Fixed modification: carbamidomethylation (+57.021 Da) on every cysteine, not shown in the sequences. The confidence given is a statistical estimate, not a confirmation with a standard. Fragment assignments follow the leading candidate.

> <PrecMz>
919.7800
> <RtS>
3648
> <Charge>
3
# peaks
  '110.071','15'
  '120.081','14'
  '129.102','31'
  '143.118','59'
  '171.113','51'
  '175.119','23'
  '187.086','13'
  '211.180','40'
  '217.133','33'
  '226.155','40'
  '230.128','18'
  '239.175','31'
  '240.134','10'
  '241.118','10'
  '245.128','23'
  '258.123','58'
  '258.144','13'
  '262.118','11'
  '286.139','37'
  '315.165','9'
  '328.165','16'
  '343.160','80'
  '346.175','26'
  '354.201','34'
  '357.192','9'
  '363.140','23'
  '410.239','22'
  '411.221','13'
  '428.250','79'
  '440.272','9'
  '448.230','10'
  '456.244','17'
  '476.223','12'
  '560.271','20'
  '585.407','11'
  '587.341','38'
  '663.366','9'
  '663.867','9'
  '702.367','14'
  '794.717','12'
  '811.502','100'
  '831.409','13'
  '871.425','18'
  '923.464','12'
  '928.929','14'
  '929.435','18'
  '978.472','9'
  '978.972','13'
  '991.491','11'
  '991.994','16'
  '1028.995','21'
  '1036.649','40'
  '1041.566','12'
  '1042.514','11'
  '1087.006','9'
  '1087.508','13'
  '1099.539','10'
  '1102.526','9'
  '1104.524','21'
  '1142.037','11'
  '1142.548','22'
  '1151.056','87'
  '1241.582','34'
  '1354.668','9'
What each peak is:
440.272: y3+ +HRK
587.341: y4+ +F
702.367: y5+ +D
831.409: y6+ +E
1104.524: y8+ +CI
1241.582: y9+ +H
1354.668: y10+ +I
871.425: y14++
928.929: y15++ +D
978.472: y16++ +V
1028.995: y17++ +T
1102.526: y18++ +F
1151.056: y19++ +P
171.113: b2+ +GL
286.139: b3+ +D
343.160: b4+ +G
456.244: b5+ +I
129.102: y1-H2O+
1142.548: y19-NH3++
143.118: a2+
258.144: a3+
315.165: a4+
428.250: a5+
217.133: internal-PF-CO
245.128: internal-PF
328.165: internal-PFT-H2O
346.175: internal-PFT
560.271: internal-PFTVD
110.071: imm. H
120.081: imm. F
929.435: y15++ 13C
978.972: y16++ 13C
What it could be:
- GLDGIPFTVDATSQIHCIEDFHRK isolated at M+1, probability 0.90
PTMs: only the fixed ones
Calculated mass: 2755.3388 Da
Backbone bonds with an ion: 16 of 23
Observed mass: 2756.318 Da (M+1 peak)
Stretches of unproven order: G1-L2, A11-Q14, C17-I18, H22-K24

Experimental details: Biological source: Homo sapiens. The protein sample was treated with trypsin for digestion. The fragments were produced by HCD.